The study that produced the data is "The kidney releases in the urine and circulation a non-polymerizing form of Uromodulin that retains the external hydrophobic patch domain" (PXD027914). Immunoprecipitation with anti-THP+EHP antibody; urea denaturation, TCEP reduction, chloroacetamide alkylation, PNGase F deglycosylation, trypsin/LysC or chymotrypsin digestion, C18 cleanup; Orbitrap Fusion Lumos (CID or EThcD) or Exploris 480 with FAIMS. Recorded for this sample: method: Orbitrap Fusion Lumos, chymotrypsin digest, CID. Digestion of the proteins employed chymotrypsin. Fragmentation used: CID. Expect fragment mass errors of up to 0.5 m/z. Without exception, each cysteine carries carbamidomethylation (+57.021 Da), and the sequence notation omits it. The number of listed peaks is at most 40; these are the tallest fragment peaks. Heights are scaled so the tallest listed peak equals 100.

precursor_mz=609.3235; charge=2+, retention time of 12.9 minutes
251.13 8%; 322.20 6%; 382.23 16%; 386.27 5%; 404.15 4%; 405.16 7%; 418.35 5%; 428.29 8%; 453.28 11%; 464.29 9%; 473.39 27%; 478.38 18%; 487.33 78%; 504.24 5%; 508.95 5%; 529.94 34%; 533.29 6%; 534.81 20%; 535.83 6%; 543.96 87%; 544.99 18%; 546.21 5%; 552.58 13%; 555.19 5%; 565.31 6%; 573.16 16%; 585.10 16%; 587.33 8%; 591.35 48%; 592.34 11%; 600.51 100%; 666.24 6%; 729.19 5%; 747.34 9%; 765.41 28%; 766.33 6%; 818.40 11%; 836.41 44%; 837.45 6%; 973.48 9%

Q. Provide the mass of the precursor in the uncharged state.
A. The value is 1216.632 Da, the product of (m/z − 1.00728) and 2.

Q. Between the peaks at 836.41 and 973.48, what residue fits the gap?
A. The residue mass of histidine (H) is 137.06, which matches the gap of 137.07.

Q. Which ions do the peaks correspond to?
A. 382.23 [y3 or b4-H2O] | 453.28 [y4] | 487.33 [b9^2] | 543.96 [b10^2] | 600.51 [p-H2O^2] | 666.24 [b6] | 747.34 [b7-H2O] | 765.41 [b7] | 766.33 [b7 M+1] | 818.40 [y7 or b8-H2O] | 836.41 [b8] | 837.45 [b8 M+1] | 973.48 [b9]

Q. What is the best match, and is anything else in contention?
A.
#1 EGGREHVAHLL: 99%

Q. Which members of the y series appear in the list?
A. y4.